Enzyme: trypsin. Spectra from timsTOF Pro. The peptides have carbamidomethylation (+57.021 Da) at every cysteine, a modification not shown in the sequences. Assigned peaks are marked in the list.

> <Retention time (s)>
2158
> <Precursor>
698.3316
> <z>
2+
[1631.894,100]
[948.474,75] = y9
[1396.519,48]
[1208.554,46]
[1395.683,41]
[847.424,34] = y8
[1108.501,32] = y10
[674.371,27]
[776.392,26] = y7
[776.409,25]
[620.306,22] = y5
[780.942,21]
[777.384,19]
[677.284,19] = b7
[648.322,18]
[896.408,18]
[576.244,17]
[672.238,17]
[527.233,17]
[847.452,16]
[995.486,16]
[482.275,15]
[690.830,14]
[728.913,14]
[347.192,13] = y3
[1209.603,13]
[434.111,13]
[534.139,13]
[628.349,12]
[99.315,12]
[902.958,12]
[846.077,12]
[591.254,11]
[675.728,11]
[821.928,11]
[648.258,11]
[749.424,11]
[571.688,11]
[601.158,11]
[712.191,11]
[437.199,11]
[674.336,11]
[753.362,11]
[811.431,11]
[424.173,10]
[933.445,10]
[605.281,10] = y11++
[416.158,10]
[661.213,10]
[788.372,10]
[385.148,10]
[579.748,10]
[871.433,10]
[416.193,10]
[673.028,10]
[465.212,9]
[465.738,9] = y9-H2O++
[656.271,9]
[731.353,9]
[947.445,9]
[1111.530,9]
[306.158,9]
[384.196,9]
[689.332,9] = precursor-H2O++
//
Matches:
- SVTCTAGVWSEAK (firm, 99%)
PTMs: only the fixed ones | Monoisotopic mass: 1394.6500 Da | Error: -1.0 ppm | Cleavages seen: 8 of 12 | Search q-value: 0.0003 | Protein: Complement receptor type 2-like (LOC115167981, A0A674AWI6) | Position in protein: 72-84 | Neutral mass: 1394.649 Da | Stretches of unproven order: S1-V2, W9-S10, E11-K13